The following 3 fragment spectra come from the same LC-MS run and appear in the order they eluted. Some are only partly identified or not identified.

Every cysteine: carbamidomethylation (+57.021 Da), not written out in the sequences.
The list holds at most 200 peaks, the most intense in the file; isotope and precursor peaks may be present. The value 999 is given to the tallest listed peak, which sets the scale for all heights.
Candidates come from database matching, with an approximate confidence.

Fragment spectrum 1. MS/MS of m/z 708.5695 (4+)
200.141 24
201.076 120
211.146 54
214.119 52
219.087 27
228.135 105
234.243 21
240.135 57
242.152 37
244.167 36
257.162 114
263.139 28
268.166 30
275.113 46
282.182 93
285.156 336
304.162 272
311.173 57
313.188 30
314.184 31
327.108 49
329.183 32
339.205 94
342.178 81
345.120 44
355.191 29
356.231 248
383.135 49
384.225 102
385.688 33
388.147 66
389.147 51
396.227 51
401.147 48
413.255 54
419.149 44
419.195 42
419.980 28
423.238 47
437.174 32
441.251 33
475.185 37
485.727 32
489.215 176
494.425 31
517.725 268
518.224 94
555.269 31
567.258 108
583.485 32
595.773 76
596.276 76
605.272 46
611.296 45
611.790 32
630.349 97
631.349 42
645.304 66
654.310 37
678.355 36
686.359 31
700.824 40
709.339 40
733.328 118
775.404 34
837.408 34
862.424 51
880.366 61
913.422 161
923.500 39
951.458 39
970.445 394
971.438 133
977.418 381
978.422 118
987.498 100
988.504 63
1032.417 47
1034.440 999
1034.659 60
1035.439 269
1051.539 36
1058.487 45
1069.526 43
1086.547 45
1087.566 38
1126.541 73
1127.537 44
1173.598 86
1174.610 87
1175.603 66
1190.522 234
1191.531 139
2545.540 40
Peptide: unidentified

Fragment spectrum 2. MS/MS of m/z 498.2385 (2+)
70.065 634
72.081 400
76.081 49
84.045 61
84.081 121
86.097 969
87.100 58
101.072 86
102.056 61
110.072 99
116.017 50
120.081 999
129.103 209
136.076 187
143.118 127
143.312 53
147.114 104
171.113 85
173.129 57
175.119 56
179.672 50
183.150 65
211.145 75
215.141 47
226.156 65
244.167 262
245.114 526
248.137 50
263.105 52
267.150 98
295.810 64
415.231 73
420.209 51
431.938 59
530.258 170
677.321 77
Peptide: unassigned

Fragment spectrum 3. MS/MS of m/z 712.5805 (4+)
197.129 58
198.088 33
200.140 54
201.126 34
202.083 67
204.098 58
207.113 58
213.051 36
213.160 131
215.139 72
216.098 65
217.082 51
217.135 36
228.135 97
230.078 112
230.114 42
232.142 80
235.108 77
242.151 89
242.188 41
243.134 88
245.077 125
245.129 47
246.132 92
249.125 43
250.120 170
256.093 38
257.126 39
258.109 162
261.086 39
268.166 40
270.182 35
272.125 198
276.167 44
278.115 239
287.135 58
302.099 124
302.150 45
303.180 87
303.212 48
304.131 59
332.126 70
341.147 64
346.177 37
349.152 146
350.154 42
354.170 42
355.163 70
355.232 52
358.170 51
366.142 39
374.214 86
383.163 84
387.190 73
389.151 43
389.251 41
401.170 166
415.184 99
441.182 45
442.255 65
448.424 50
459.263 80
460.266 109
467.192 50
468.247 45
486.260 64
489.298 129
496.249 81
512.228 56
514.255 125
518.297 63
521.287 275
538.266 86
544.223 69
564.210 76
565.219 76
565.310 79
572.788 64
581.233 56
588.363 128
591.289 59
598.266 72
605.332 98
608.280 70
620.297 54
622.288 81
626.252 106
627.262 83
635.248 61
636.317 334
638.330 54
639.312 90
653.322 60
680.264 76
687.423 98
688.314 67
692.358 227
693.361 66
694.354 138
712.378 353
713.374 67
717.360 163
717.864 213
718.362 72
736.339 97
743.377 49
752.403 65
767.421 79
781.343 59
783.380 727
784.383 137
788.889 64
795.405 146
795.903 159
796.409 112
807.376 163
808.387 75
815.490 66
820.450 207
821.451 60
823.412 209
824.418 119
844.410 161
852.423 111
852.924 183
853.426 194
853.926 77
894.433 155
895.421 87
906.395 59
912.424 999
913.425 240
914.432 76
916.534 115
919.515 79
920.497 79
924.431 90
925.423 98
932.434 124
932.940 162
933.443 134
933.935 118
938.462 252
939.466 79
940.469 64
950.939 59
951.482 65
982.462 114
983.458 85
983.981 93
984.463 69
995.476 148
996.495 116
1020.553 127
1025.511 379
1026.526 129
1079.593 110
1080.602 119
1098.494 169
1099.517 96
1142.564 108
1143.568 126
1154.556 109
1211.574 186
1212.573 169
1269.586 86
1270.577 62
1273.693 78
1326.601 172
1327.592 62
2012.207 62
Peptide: not identified

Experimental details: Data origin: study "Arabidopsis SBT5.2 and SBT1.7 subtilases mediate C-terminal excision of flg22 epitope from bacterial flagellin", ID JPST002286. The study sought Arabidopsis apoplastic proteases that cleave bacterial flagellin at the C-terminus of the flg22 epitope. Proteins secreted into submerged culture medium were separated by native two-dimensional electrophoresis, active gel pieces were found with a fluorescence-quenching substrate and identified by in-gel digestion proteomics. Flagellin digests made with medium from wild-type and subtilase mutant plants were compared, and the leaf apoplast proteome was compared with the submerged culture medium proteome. Sample details: organism: Arabidopsis thaliana; strain: Columbia; material: submerged culture medium; genotype: wild type; medium: B5 liquid medium with 1% sucrose; extract: Lys-C/trypsin digest. Enzyme: trypsin. Acquisition details: instrument Q Exactive, fragmentation HCD.